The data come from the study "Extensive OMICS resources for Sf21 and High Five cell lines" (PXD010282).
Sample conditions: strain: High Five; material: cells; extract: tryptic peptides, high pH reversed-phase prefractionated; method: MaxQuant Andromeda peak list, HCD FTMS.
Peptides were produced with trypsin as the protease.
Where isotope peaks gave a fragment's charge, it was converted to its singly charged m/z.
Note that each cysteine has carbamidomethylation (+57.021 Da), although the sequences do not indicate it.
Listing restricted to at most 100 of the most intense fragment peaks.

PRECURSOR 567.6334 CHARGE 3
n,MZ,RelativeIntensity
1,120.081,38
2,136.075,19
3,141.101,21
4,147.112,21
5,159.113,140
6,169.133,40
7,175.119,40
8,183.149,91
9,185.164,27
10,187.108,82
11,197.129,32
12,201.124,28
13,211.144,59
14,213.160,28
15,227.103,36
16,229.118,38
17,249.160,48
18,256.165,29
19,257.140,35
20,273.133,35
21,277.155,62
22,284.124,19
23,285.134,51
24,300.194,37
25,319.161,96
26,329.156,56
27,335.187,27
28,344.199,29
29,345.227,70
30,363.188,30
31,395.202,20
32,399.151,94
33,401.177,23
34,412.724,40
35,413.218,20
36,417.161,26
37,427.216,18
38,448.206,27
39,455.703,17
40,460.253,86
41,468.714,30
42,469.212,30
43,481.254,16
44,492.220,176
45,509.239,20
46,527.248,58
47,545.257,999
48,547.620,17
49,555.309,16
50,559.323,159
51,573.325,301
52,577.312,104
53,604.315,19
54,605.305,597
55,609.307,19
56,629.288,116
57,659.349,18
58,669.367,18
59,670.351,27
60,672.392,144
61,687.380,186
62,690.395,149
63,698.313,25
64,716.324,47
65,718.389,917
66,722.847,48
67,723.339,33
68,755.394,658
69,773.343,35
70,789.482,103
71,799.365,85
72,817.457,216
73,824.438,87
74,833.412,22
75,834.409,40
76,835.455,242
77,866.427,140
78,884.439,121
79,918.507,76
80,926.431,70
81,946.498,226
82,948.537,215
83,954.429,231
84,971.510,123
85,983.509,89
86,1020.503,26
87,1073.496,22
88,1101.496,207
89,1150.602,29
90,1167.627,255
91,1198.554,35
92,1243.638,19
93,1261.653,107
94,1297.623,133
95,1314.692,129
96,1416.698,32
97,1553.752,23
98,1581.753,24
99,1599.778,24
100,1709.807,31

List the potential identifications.
RGDYILVEPIPEGDK - confident, 99%

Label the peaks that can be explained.
136.075 imm. Y; 147.112 y1; 183.149 int(PI-28); 185.164 int(LV-28); 201.124 int(VE-28); 211.144 int(PI); 213.160 int(LV); 227.103 int(EP); 229.118 int(VE); 249.160 int(YI-28); 273.133 y5^2; 277.155 int(YI); 284.124 int(PEG); 319.161 y3; 329.156 b3; 399.151 int(PEGD); 448.206 y4; 492.220 b4; 527.248 y5-18; 545.257 y5; 577.312 a5; 605.305 b5; 690.395 a6; 718.389 b6; 755.394 y7; 817.457 b7; 866.427 y8-18; 884.439 y8; 918.507 a8; 946.498 b8; 983.509 y9

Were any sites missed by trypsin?
Cleavage was missed after R1, for a total of 1.

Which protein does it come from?
Probable RNA-binding protein EIF1AD (LOC113491798, A0A7E5V917, Trichoplusia ni), residues 66 to 80.